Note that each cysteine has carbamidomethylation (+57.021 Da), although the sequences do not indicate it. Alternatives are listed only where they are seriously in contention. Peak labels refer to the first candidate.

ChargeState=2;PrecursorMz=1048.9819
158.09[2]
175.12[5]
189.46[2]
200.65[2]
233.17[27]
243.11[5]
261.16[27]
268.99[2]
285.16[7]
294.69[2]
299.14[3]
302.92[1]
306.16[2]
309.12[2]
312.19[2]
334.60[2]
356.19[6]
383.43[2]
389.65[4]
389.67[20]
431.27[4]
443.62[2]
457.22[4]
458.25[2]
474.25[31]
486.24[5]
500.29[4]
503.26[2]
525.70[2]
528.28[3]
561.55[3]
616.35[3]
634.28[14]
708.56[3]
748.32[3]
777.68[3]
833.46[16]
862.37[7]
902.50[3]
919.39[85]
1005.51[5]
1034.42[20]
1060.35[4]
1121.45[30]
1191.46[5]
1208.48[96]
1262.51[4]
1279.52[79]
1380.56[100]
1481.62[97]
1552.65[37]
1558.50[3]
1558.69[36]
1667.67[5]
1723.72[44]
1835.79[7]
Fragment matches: y(1)-NH3 = 158.09, y(1) = 175.12, a(2) = 233.17, internal GNA = 243.11, b(2) = 261.16, internal IGN = 285.16, y(2) = 306.16, internal IGNA = 356.19, b(4) = 431.27, y(4)-NH3 = 457.22, y(4) = 474.25, b(5)-NH3 = 528.28, b(6) = 616.35, y(5) = 634.28, y(6) = 748.32, y(7) = 862.37, y(8) = 919.39, y(9) = 1034.42, y(10) = 1121.45, y(11)-NH3 = 1191.46, y(11) = 1208.48, y(12) = 1279.52, y(13) = 1380.56, y(14) = 1481.62, y(15) = 1552.65, y(17) = 1723.72
Proposed sequence: FIIGNATTASSDGNNCPAMR
Conf.: secure
PTMs: only the fixed ones; Molecular formula: C85H137N27O31S2; Theoretical neutral mass: 2095.9415 Da; Mass error: +3.7 ppm; Intensity explained: 83%; Bonds covered: 17 of 19; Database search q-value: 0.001; Source protein: Lipoprotein (FUT82_13940, A0A0B7GWM5); Protein positions: 154-173; Neutral mass: 2095.949 Da; Peptide ends: one end was not made by the enzyme; Order taken from the database: F1-I2, P17-A18

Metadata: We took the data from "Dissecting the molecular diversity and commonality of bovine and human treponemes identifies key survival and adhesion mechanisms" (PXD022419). Sample conditions: organism: Treponema phagedenis; material: cell pellet. The proteins were cleaved with trypsin. The instrument was Q Exactive.